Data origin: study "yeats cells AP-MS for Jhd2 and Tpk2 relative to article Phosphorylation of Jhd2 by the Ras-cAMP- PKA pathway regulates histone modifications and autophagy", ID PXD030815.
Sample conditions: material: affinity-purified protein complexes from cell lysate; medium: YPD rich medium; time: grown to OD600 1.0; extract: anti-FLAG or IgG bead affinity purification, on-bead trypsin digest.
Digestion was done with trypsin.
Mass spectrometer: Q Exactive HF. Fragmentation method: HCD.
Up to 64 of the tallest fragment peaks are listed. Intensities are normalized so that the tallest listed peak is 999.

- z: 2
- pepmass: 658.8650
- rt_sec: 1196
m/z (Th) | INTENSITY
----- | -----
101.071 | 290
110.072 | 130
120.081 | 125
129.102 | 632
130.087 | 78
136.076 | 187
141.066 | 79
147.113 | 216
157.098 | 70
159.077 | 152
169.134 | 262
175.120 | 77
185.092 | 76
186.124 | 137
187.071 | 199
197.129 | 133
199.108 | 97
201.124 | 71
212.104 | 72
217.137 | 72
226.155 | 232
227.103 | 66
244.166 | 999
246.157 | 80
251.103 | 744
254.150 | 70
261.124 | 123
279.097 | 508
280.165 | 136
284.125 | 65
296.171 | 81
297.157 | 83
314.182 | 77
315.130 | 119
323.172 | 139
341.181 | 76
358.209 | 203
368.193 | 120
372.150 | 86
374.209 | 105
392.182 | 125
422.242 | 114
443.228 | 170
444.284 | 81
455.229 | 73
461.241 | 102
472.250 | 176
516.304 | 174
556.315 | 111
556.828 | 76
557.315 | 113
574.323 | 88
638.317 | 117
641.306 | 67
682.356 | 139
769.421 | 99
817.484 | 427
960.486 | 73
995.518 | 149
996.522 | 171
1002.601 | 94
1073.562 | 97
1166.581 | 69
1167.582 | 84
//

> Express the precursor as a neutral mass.
1315.715 Da; that is (m/z − 1.00728) times 2.

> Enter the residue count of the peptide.
Its length is 12 residues.

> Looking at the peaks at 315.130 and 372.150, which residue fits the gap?
Gap: 57.020 | Match: glycine (G) | Residue mass: 57.021

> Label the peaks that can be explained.
147.113 y1
244.166 y2
444.284 y4
817.484 y7
1002.601 y9
187.071 b2
315.130 b3
372.150 b4
960.486 b9
1073.562 b10
129.102 y1-H2O
130.087 y1-NH3
226.155 y2-H2O
556.828 y10-H2O++
557.315 y10-NH3++
159.077 a2
314.182 internal QGK
374.209 internal PYI
443.228 internal EQGK
461.241 internal PYIS
574.323 internal PYISL
101.071 Imm-Q
136.076 Imm-Y

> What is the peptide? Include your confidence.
{"GEQGKPYISLPK": 0.99}